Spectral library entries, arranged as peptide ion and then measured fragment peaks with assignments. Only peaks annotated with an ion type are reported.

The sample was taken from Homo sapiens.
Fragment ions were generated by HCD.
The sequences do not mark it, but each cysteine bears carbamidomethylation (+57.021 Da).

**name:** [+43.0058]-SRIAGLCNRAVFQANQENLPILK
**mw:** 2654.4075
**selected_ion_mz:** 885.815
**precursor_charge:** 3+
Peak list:
183.149 <3> LP-CO internal; 211.144 <7> LP internal; 260.197 <12> y(2); 276.134 <23> FQ internal; 314.145 <2> QAN internal;
318.183 <4> AVF internal; 324.229 <4> LPI internal; 347.170 <5> FQA internal; 373.280 <2> y(3); 458.233 <2> b(8)^2;
470.334 <45> y(4); 583.416 <5> y(5); 625.351 <3> y(11)-H2O^2; 697.461 <8> y(6); 707.885 <3> y(12)^2;
826.507 <10> y(7); 937.542 <3> y(8)-NH3; 954.569 <7> y(8); 1051.579 <3> y(9)-NH3; 1053.541 <3> b(9)-H2O;
1068.608 <20> y(9); 1071.556 <100> b(9); 1122.622 <2> y(10)-NH3; 1139.643 <25> y(10); 1250.681 <5> y(11)-NH3;
1267.692 <5> y(11); 1414.762 <3> y(12)
Estimated probability: 99%

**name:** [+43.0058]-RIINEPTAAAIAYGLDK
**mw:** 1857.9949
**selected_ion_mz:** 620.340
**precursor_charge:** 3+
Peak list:
129.102 <77> y(1)-H2O; 130.086 <40> y(1)-NH3; 136.075 <92> immonium Y; 147.112 <61> y(1); 262.139 <31> y(2);
357.176 <47> INE internal; 425.233 <27> b(7)-H2O^2; 426.283 <18> b(3); 432.245 <50> y(4); 460.751 <36> b(8)-H2O^2;
470.260 <25> IINE internal; 540.324 <39> b(4); 595.306 <51> y(5); 666.345 <81> y(6); 669.367 <100> b(5);
779.437 <50> y(7); 849.459 <41> b(7)-H2O; 850.461 <77> y(8); 867.471 <22> b(7); 921.505 <34> y(9);
938.517 <19> b(8); 1009.544 <19> b(9); 1080.584 <25> b(10)
Estimated probability: 90%

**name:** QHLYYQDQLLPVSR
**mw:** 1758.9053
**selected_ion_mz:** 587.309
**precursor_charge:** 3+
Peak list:
136.076 <22> immonium Y; 169.134 <15> PV-CO internal; 175.119 <15> y(1); 197.128 <10> PV internal; 229.640 <12> y(4)^2;
244.093 <12> QD internal; 245.124 <6> y(2)-NH3; 248.114 <7> b(2)-H2O; 249.098 <12> b(2)-NH3; 251.150 <4> HL internal;
262.151 <5> y(2); 266.124 <8> b(2); 292.128 <4> YQ internal; 362.181 <13> b(3)-NH3; 379.208 <16> b(3);
440.264 <4> y(4)-H2O; 441.246 <9> y(4)-NH3; 458.272 <100> y(4); 474.710 <4> b(7)^2; 524.263 <7> b(4)-H2O;
525.247 <13> b(4)-NH3; 542.272 <14> b(4); 571.356 <35> y(5); 684.441 <23> y(6); 688.311 <5> b(5)-NH3;
705.335 <13> b(5); 795.475 <5> y(7)-NH3; 812.503 <6> y(7); 816.368 <4> b(6)-NH3; 833.397 <6> b(6);
927.526 <7> y(8); 1076.478 <9> b(8)
Estimated probability: 99%